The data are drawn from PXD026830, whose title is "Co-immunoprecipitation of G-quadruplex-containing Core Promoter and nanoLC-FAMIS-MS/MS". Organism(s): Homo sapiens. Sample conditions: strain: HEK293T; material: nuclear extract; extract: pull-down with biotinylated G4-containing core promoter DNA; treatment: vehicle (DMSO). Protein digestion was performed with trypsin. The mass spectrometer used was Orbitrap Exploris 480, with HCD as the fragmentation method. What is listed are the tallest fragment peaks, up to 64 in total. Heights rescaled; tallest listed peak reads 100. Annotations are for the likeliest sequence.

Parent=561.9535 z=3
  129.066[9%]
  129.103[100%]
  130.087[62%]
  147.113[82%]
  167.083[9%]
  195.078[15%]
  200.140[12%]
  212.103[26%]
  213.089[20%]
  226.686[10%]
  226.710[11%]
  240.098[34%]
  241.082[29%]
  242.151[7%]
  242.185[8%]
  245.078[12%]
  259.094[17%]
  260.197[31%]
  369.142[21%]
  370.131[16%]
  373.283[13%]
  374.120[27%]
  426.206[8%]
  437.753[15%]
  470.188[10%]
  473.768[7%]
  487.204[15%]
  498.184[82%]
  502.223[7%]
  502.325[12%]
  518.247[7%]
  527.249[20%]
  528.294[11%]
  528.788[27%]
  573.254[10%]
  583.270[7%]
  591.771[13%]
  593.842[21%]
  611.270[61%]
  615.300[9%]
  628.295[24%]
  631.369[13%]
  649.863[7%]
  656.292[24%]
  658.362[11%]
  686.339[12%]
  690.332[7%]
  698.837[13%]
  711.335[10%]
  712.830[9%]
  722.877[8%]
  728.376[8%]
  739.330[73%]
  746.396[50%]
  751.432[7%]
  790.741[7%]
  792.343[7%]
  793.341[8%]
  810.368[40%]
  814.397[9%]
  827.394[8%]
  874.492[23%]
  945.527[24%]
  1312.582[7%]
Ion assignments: [(147.113, "y_1"), (260.197, "y_2"), (373.283, "y_3"), (502.325, "y_4"), (631.369, "y_5"), (746.396, "y_6"), (874.492, "y_7"), (437.753, "y_7++"), (945.527, "y_8"), (593.842, "y_10++"), (658.362, "y_11++"), (369.142, "b_3"), (498.184, "b_4"), (611.270, "b_5"), (739.330, "b_6"), (810.368, "b_7"), (527.249, "b_9++"), (591.771, "b_10++"), (656.292, "b_11++"), (712.830, "b_12++"), (129.103, "y_1-H2O"), (130.087, "y_1-NH3"), (242.185, "y_2-H2O"), (528.294, "y_9-H2O++"), (528.788, "y_9-NH3++"), (240.098, "b_2-H2O"), (241.082, "b_2-NH3"), (793.341, "b_7-NH3"), (518.247, "b_9-H2O++"), (470.188, "a_4"), (583.270, "a_5"), (711.335, "a_6"), (200.140, "internal AK"), (242.151, "internal LQ"), (245.078, "internal DE"), (259.094, "internal EE"), (374.120, "internal DEE"), (487.204, "internal DEEL")]
Leading candidate: QEE(-h2o)ELQAKDEELLK
Probability correct: 60%
Could also be: QE(-h2o)EELQAKDEELLK 15%; QEEE(-h2o)LQAKDEELLK 15%
Too few site-determining ions to place the modification firmly.
Organism: Homo sapiens